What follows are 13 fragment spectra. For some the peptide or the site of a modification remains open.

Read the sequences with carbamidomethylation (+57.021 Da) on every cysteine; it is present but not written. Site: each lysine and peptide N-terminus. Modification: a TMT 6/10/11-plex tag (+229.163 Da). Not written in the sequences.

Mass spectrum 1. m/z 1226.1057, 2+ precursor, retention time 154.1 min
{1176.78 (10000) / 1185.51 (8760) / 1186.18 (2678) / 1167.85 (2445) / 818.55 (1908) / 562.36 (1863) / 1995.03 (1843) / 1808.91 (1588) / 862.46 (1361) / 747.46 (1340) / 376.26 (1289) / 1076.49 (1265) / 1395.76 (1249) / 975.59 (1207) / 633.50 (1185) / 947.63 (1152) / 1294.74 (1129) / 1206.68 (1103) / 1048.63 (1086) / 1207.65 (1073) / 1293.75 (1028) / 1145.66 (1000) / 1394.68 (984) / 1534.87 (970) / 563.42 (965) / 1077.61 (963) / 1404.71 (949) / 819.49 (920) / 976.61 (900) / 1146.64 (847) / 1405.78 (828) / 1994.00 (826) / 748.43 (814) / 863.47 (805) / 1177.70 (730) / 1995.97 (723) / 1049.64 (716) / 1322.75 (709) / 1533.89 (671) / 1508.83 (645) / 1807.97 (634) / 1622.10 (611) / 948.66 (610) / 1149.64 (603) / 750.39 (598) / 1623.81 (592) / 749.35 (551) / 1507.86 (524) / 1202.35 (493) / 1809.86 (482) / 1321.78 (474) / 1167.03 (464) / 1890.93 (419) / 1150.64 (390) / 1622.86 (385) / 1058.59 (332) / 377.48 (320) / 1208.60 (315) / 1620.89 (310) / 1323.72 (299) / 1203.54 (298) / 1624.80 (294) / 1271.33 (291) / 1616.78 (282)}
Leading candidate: none found
Precursor neutral mass: 2450.197 Da

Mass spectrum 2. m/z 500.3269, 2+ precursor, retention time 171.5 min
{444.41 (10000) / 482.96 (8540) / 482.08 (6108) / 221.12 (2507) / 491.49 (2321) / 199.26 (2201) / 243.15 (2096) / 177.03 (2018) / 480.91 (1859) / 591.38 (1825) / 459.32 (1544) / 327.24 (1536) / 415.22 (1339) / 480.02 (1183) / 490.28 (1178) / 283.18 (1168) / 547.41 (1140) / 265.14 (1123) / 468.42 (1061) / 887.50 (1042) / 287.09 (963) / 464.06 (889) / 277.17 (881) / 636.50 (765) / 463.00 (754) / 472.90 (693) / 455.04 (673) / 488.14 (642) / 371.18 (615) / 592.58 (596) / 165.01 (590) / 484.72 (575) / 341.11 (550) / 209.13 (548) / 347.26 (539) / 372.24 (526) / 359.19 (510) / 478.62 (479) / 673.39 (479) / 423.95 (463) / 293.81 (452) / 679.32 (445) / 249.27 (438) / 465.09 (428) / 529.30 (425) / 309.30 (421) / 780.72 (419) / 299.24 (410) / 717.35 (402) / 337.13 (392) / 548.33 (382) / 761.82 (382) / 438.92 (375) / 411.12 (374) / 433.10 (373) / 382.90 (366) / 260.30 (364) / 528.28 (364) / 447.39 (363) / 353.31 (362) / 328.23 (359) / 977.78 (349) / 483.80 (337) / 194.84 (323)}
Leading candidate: unassigned
Precursor neutral mass: 998.639 Da

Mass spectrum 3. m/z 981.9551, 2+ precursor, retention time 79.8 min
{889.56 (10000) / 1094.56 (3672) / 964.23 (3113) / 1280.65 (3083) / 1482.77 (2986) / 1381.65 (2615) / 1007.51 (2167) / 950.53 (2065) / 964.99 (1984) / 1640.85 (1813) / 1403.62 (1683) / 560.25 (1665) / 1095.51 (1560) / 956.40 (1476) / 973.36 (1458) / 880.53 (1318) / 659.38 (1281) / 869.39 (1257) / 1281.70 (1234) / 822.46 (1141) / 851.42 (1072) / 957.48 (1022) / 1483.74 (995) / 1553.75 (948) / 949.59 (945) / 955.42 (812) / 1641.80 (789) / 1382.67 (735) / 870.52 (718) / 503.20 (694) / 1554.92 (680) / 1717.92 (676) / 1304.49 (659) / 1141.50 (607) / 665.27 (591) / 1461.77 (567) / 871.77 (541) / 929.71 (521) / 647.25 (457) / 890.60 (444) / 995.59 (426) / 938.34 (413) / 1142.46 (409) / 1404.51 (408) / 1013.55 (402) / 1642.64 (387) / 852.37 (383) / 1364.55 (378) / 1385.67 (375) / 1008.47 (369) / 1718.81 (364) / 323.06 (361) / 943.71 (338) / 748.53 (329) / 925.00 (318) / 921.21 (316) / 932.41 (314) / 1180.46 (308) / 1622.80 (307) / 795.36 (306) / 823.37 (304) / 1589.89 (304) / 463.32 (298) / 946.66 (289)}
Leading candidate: no reliable match
Precursor neutral mass: 1961.896 Da

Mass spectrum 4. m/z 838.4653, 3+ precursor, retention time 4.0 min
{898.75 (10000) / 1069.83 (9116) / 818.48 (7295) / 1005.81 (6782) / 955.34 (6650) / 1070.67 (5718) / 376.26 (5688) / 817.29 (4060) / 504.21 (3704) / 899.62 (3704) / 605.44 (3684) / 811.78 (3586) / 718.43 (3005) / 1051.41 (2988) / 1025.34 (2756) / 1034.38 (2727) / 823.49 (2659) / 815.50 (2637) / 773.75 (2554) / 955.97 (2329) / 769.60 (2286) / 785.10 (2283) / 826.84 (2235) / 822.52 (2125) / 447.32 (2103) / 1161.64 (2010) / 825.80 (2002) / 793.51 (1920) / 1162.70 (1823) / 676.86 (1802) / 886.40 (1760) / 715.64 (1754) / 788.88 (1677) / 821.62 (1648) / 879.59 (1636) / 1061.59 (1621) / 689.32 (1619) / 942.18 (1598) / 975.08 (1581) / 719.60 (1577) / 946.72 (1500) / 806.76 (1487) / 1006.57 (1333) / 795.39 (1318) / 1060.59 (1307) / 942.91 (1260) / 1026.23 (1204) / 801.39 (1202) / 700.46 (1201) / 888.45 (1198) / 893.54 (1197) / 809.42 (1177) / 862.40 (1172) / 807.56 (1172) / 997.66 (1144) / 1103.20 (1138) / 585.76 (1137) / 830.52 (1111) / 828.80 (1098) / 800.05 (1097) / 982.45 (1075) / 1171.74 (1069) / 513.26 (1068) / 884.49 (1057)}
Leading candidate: HSVEVQVNVMSENILTGAK (75%)
Precursor neutral mass: 2512.374 Da
Assignments:
{898.75 (10000) (b14(2+)) / 1069.83 (9116) (b18(2+)) / 818.48 (7295) (?) / 1005.81 (6782) (b16(2+)) / 955.34 (6650) (b15(2+)) / 1070.67 (5718) (?) / 376.26 (5688) (y1) / 817.29 (4060) (?) / 504.21 (3704) (y3) / 899.62 (3704) (?) / 605.44 (3684) (y4) / 811.78 (3586) (?) / 718.43 (3005) (y5) / 1051.41 (2988) (?) / 1025.34 (2756) (?) / 1034.38 (2727) (?) / 823.49 (2659) (?) / 815.50 (2637) (?) / 773.75 (2554) (?) / 955.97 (2329) (?) / 769.60 (2286) (?) / 785.10 (2283) (b12(2+)) / 826.84 (2235) (?) / 822.52 (2125) (?) / 447.32 (2103) (y2) / 1161.64 (2010) (y9) / 825.80 (2002) (?) / 793.51 (1920) (?) / 1162.70 (1823) (y9 M+1) / 676.86 (1802) (b10(2+)) / 886.40 (1760) (?) / 715.64 (1754) (?) / 788.88 (1677) (?) / 821.62 (1648) (?) / 879.59 (1636) (?) / 1061.59 (1621) (?) / 689.32 (1619) (?) / 942.18 (1598) (?) / 975.08 (1581) (?) / 719.60 (1577) (y5 M+1) / 946.72 (1500) (?) / 806.76 (1487) (?) / 1006.57 (1333) (?) / 795.39 (1318) (?) / 1060.59 (1307) (b18-H2O(2+)) / 942.91 (1260) (?) / 1026.23 (1204) (?) / 801.39 (1202) (?) / 700.46 (1201) (y5-H2O) / 888.45 (1198) (?) / 893.54 (1197) (?) / 809.42 (1177) (?) / 862.40 (1172) (?) / 807.56 (1172) (?) / 997.66 (1144) (?) / 1103.20 (1138) (?) / 585.76 (1137) (?) / 830.52 (1111) (?) / 828.80 (1098) (?) / 800.05 (1097) (?) / 982.45 (1075) (?) / 1171.74 (1069) (?) / 513.26 (1068) (?) / 884.49 (1057) (?)}

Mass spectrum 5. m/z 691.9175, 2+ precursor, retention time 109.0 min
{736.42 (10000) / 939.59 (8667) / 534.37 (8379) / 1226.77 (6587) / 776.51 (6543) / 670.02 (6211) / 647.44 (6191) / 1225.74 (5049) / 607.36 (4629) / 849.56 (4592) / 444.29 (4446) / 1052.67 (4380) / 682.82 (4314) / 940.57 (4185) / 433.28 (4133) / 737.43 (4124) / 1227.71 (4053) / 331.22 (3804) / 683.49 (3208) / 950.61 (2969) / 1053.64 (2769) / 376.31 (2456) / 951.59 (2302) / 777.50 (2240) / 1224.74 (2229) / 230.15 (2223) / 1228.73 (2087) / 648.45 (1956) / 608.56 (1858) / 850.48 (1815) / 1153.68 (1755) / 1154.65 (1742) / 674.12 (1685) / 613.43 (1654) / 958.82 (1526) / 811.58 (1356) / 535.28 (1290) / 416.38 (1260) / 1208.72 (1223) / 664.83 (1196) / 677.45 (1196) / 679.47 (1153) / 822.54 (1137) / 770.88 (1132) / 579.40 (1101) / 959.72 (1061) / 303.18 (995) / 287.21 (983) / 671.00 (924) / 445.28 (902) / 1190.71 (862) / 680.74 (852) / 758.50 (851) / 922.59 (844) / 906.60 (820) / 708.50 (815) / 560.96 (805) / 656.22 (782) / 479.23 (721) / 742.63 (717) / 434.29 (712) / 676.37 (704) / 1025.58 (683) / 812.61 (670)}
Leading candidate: GREHLQGK (90%)
Formula: C54[13C]8H105N17[15N]2O16 | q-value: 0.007 | Species: Homo sapiens | Precursor neutral mass: 1381.820 Da
Assignments:
{736.42 (10000) (?) / 939.59 (8667) (?) / 534.37 (8379) (?) / 1226.77 (6587) (?) / 776.51 (6543) (?) / 670.02 (6211) (?) / 647.44 (6191) (?) / 1225.74 (5049) (?) / 607.36 (4629) (?) / 849.56 (4592) (?) / 444.29 (4446) (?) / 1052.67 (4380) (?) / 682.82 (4314) (prec-H2O(2+)) / 940.57 (4185) (y6) / 433.28 (4133) (y2) / 737.43 (4124) (?) / 1227.71 (4053) (?) / 331.22 (3804) (?) / 683.49 (3208) (?) / 950.61 (2969) (b6) / 1053.64 (2769) (?) / 376.31 (2456) (y1) / 951.59 (2302) (b6 M+1) / 777.50 (2240) (?) / 1224.74 (2229) (?) / 230.15 (2223) (?) / 1228.73 (2087) (?) / 648.45 (1956) (?) / 608.56 (1858) (?) / 850.48 (1815) (?) / 1153.68 (1755) (?) / 1154.65 (1742) (?) / 674.12 (1685) (?) / 613.43 (1654) (?) / 958.82 (1526) (?) / 811.58 (1356) (y5) / 535.28 (1290) (?) / 416.38 (1260) (y2-NH3) / 1208.72 (1223) (?) / 664.83 (1196) (?) / 677.45 (1196) (?) / 679.47 (1153) (?) / 822.54 (1137) (b5) / 770.88 (1132) (?) / 579.40 (1101) (?) / 959.72 (1061) (?) / 303.18 (995) (?) / 287.21 (983) (b1) / 671.00 (924) (?) / 445.28 (902) (?) / 1190.71 (862) (?) / 680.74 (852) (?) / 758.50 (851) (?) / 922.59 (844) (y6-H2O or a6) / 906.60 (820) (?) / 708.50 (815) (?) / 560.96 (805) (?) / 656.22 (782) (?) / 479.23 (721) (?) / 742.63 (717) (?) / 434.29 (712) (y2 M+1) / 676.37 (704) (?) / 1025.58 (683) (?) / 812.61 (670) (y5 M+1)}

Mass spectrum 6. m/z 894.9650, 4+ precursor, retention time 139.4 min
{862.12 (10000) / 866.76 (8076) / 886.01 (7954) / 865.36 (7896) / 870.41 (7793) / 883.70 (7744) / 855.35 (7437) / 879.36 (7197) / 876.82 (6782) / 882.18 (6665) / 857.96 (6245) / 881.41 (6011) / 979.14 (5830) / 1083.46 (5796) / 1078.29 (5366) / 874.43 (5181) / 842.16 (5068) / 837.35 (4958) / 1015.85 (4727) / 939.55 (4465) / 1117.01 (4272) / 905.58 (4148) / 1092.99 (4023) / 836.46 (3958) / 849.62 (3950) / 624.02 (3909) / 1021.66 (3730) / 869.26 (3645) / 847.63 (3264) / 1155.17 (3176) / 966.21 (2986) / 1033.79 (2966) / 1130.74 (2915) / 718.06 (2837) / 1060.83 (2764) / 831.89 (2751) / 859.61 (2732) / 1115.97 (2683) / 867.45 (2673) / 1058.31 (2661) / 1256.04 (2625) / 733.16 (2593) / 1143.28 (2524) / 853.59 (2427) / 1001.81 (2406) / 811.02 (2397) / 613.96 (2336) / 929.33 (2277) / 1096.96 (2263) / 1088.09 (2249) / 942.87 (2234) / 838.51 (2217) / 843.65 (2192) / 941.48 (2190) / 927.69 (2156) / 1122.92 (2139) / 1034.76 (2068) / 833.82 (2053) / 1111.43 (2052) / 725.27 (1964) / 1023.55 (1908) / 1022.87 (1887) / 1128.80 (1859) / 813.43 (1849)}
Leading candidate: no peptide assigned
Precursor neutral mass: 3575.831 Da

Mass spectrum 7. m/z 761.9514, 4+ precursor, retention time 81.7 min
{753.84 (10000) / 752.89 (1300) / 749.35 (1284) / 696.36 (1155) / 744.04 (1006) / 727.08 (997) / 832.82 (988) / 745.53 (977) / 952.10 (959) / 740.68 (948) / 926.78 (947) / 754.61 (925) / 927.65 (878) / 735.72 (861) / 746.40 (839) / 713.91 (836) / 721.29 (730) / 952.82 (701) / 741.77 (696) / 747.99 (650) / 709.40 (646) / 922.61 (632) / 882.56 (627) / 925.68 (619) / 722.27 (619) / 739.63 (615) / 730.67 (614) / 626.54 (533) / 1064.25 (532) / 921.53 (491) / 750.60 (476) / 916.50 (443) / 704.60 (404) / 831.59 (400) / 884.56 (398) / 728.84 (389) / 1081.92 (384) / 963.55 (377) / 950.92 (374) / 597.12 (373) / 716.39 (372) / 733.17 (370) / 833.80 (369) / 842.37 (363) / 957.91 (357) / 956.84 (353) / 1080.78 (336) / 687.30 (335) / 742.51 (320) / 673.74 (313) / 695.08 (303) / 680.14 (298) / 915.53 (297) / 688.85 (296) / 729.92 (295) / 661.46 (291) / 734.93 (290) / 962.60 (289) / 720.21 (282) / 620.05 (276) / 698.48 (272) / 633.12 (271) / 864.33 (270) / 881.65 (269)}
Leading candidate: not identified
Precursor neutral mass: 3043.776 Da

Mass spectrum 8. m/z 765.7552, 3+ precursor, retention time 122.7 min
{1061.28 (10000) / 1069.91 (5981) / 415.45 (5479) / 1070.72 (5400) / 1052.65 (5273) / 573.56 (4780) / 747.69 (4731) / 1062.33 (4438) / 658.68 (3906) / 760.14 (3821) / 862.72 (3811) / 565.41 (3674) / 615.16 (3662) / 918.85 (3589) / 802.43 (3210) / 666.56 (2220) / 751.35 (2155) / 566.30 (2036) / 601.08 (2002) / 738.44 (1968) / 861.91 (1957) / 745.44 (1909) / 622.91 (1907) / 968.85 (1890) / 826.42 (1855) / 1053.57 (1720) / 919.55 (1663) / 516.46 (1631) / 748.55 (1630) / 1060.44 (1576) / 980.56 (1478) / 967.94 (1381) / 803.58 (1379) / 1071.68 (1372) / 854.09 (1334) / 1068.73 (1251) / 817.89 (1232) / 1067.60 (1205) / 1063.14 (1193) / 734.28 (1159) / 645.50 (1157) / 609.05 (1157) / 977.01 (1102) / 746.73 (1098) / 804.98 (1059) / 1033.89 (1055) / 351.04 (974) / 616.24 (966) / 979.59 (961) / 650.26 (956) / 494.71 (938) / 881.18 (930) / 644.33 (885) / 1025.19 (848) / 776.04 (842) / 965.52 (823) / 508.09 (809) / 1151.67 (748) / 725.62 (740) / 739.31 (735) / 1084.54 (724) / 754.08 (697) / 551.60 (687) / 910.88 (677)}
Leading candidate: unidentified
Precursor neutral mass: 2294.244 Da

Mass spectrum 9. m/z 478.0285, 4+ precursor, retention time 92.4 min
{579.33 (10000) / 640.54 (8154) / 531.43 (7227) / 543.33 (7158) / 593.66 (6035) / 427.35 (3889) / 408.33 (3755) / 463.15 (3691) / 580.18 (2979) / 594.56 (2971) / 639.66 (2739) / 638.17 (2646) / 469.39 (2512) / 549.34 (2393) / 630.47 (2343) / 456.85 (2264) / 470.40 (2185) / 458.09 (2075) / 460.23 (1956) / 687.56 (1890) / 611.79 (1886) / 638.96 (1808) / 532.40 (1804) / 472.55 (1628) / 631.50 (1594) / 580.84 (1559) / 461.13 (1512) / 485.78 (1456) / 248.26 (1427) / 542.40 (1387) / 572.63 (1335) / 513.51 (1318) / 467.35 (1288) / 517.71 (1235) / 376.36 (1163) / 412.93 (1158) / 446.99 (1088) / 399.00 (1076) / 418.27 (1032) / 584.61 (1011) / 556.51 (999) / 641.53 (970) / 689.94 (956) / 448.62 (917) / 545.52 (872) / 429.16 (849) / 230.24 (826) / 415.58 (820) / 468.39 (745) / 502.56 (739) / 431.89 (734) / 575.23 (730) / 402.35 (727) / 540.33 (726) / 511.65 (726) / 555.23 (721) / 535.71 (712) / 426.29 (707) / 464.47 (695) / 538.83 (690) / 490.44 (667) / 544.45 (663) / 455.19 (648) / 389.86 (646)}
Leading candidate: no confident match
Precursor neutral mass: 1908.085 Da

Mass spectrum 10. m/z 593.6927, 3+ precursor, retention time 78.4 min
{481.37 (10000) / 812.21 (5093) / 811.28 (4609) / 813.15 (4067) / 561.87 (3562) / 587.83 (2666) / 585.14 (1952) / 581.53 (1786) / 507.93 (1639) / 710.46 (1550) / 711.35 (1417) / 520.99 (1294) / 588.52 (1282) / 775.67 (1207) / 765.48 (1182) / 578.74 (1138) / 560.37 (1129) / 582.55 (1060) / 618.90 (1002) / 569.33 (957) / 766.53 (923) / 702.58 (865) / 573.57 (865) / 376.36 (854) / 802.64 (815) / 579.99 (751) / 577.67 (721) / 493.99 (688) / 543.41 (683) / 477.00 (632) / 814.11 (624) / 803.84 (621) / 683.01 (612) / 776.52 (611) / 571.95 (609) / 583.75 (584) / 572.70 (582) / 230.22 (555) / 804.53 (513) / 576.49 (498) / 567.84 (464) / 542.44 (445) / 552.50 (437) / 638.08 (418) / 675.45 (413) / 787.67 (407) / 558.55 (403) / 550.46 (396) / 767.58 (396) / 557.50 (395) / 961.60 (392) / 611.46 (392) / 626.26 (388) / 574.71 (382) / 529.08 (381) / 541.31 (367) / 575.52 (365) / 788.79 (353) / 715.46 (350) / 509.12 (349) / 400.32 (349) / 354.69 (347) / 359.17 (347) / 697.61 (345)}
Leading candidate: EAINKPYEK (75%)
Precursor neutral mass: 1778.056 Da
Assignments:
{481.37 (10000) (?) / 812.21 (5093) (?) / 811.28 (4609) (?) / 813.15 (4067) (?) / 561.87 (3562) (y5(2+)) / 587.83 (2666) (prec-H2O(3+)) / 585.14 (1952) (?) / 581.53 (1786) (?) / 507.93 (1639) (b5(2+)) / 710.46 (1550) (?) / 711.35 (1417) (?) / 520.99 (1294) (?) / 588.52 (1282) (?) / 775.67 (1207) (?) / 765.48 (1182) (y4) / 578.74 (1138) (?) / 560.37 (1129) (?) / 582.55 (1060) (?) / 618.90 (1002) (y6(2+)) / 569.33 (957) (?) / 766.53 (923) (?) / 702.58 (865) (b8(2+)) / 573.57 (865) (?) / 376.36 (854) (y1) / 802.64 (815) (?) / 579.99 (751) (?) / 577.67 (721) (?) / 493.99 (688) (?) / 543.41 (683) (b3) / 477.00 (632) (?) / 814.11 (624) (?) / 803.84 (621) (?) / 683.01 (612) (?) / 776.52 (611) (?) / 571.95 (609) (?) / 583.75 (584) (?) / 572.70 (582) (?) / 230.22 (555) (?) / 804.53 (513) (?) / 576.49 (498) (?) / 567.84 (464) (?) / 542.44 (445) (?) / 552.50 (437) (?) / 638.08 (418) (b7(2+)) / 675.45 (413) (y7(2+)) / 787.67 (407) (?) / 558.55 (403) (?) / 550.46 (396) (?) / 767.58 (396) (?) / 557.50 (395) (?) / 961.60 (392) (?) / 611.46 (392) (?) / 626.26 (388) (?) / 574.71 (382) (?) / 529.08 (381) (?) / 541.31 (367) (?) / 575.52 (365) (?) / 788.79 (353) (?) / 715.46 (350) (?) / 509.12 (349) (?) / 400.32 (349) (?) / 354.69 (347) (?) / 359.17 (347) (b1) / 697.61 (345) (?)}

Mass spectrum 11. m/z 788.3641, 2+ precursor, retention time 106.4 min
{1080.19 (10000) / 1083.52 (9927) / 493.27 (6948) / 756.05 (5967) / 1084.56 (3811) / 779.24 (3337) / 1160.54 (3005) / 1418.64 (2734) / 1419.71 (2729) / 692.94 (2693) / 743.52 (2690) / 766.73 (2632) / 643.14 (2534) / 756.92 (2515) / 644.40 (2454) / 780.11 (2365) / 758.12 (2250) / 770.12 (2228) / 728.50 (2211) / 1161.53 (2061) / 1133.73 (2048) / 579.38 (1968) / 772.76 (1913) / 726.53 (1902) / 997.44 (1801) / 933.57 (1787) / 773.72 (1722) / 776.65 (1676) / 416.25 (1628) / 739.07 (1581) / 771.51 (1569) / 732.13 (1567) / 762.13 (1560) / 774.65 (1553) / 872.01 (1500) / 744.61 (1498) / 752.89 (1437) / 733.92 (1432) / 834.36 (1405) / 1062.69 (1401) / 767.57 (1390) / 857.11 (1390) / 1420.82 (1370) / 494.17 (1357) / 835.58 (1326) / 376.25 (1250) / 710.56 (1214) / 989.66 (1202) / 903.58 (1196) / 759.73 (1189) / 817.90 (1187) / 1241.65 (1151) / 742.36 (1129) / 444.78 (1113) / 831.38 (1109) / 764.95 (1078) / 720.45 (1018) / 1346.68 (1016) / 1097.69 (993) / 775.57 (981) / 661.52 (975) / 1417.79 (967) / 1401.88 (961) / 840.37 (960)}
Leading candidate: WYFNQDSACR (90%)
Formula: C67[13C]4H99N18[15N]O20S | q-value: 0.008 | Species: Homo sapiens | Precursor neutral mass: 1574.714 Da
Assignments:
{1080.19 (10000) (?) / 1083.52 (9927) (b6) / 493.27 (6948) (y4) / 756.05 (5967) (?) / 1084.56 (3811) (b6 M+1) / 779.24 (3337) (prec-H2O(2+)) / 1160.54 (3005) (y9) / 1418.64 (2734) (?) / 1419.71 (2729) (?) / 692.94 (2693) (?) / 743.52 (2690) (?) / 766.73 (2632) (?) / 643.14 (2534) (?) / 756.92 (2515) (?) / 644.40 (2454) (?) / 780.11 (2365) (?) / 758.12 (2250) (?) / 770.12 (2228) (?) / 728.50 (2211) (?) / 1161.53 (2061) (y9 M+1) / 1133.73 (2048) (?) / 579.38 (1968) (b2) / 772.76 (1913) (?) / 726.53 (1902) (b3) / 997.44 (1801) (y8) / 933.57 (1787) (?) / 773.72 (1722) (?) / 776.65 (1676) (?) / 416.25 (1628) (b1) / 739.07 (1581) (?) / 771.51 (1569) (?) / 732.13 (1567) (?) / 762.13 (1560) (?) / 774.65 (1553) (?) / 872.01 (1500) (?) / 744.61 (1498) (?) / 752.89 (1437) (?) / 733.92 (1432) (?) / 834.36 (1405) (?) / 1062.69 (1401) (?) / 767.57 (1390) (?) / 857.11 (1390) (?) / 1420.82 (1370) (?) / 494.17 (1357) (y4 M+1) / 835.58 (1326) (?) / 376.25 (1250) (?) / 710.56 (1214) (?) / 989.66 (1202) (?) / 903.58 (1196) (?) / 759.73 (1189) (?) / 817.90 (1187) (?) / 1241.65 (1151) (b8) / 742.36 (1129) (?) / 444.78 (1113) (?) / 831.38 (1109) (?) / 764.95 (1078) (?) / 720.45 (1018) (?) / 1346.68 (1016) (?) / 1097.69 (993) (?) / 775.57 (981) (?) / 661.52 (975) (?) / 1417.79 (967) (?) / 1401.88 (961) (?) / 840.37 (960) (b4)}

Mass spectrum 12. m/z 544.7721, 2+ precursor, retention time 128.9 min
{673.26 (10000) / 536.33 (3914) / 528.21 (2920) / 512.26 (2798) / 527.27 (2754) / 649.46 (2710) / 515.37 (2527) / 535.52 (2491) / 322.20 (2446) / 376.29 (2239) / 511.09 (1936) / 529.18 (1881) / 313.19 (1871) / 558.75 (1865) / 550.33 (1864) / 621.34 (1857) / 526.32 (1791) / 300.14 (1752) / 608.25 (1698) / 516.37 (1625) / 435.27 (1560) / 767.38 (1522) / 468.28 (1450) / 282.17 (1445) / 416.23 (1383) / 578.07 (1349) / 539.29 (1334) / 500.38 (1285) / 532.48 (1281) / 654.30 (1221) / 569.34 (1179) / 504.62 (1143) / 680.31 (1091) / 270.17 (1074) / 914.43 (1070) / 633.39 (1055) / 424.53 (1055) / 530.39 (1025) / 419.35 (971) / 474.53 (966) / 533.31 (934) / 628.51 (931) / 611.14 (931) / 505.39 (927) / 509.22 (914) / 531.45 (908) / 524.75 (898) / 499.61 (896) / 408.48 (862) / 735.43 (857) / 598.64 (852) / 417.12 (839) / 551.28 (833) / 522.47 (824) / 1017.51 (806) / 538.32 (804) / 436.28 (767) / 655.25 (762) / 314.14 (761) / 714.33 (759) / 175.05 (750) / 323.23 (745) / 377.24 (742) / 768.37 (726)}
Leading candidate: no reliable match
Precursor neutral mass: 1087.530 Da

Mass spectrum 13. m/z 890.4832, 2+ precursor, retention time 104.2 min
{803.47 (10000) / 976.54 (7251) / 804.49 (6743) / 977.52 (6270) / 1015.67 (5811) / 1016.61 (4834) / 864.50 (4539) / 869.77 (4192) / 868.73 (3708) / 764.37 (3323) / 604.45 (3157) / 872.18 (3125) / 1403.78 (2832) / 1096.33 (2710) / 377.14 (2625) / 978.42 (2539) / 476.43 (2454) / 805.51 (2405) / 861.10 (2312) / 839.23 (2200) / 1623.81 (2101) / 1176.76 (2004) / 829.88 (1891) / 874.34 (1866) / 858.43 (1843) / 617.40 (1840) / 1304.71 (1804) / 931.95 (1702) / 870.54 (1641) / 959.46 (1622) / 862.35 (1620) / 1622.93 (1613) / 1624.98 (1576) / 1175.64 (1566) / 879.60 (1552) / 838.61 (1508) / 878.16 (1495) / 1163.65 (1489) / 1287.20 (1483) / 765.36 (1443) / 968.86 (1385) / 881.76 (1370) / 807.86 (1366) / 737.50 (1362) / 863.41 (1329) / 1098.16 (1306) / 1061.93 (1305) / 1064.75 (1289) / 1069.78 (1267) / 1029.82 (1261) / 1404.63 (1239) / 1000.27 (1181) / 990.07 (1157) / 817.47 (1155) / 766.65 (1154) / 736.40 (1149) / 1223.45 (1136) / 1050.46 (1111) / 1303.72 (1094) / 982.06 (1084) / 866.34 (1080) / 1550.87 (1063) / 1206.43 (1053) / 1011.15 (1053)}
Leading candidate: FVQCPDGELQK via the M+1 peak (75%)
Precursor neutral mass: 1778.952 Da (M+1 peak)
Assignments:
{803.47 (10000) (y5) / 976.54 (7251) (b6) / 804.49 (6743) (y5 M+1) / 977.52 (6270) (?) / 1015.67 (5811) (y7) / 1016.61 (4834) (?) / 864.50 (4539) (?) / 869.77 (4192) (?) / 868.73 (3708) (?) / 764.37 (3323) (b4) / 604.45 (3157) (b3) / 872.18 (3125) (?) / 1403.78 (2832) (b10) / 1096.33 (2710) (?) / 377.14 (2625) (b1) / 978.42 (2539) (?) / 476.43 (2454) (b2) / 805.51 (2405) (?) / 861.10 (2312) (?) / 839.23 (2200) (?) / 1623.81 (2101) (?) / 1176.76 (2004) (?) / 829.88 (1891) (?) / 874.34 (1866) (?) / 858.43 (1843) (?) / 617.40 (1840) (y3) / 1304.71 (1804) (?) / 931.95 (1702) (?) / 870.54 (1641) (?) / 959.46 (1622) (b6-NH3) / 862.35 (1620) (?) / 1622.93 (1613) (?) / 1624.98 (1576) (?) / 1175.64 (1566) (y8) / 879.60 (1552) (?) / 838.61 (1508) (?) / 878.16 (1495) (?) / 1163.65 (1489) (?) / 1287.20 (1483) (?) / 765.36 (1443) (b4 M+1) / 968.86 (1385) (?) / 881.76 (1370) (?) / 807.86 (1366) (?) / 737.50 (1362) (?) / 863.41 (1329) (?) / 1098.16 (1306) (?) / 1061.93 (1305) (?) / 1064.75 (1289) (?) / 1069.78 (1267) (?) / 1029.82 (1261) (?) / 1404.63 (1239) (b10 M+1) / 1000.27 (1181) (?) / 990.07 (1157) (?) / 817.47 (1155) (?) / 766.65 (1154) (?) / 736.40 (1149) (a4) / 1223.45 (1136) (?) / 1050.46 (1111) (?) / 1303.72 (1094) (y9) / 982.06 (1084) (?) / 866.34 (1080) (?) / 1550.87 (1063) (?) / 1206.43 (1053) (?) / 1011.15 (1053) (?)}

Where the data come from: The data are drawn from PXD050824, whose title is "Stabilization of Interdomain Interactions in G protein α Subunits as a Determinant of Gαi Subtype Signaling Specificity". Biological source: Homo sapiens. Enzyme used for proteolysis: trypsin. Data were collected with CID fragmentation on Orbitrap Fusion. MS2 resolution: low (0.5 m/z tolerance).